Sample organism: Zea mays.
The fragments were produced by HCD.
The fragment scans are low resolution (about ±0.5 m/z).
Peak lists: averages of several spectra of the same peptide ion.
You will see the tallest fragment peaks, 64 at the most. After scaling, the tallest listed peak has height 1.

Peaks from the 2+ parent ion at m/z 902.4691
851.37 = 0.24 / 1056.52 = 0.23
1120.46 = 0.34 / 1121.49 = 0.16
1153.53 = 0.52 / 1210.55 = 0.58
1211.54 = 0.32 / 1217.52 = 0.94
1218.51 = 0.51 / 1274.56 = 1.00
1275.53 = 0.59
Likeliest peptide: GIVFLGPPATSM[Oxidation]NALGDK
Assignment confidence: 0.60
Runners-up: none of these, 0.40
Fragment annotation:
| m/z | ion |
|---|---|
| 851.37 | y8 |
| 1120.46 | y11 |
| 1217.52 | y12 |
| 1274.56 | y13 |
| 1121.49 | y11 iso1 |
| 1218.51 | y12 iso1 |
| 1275.53 | y13 iso1 |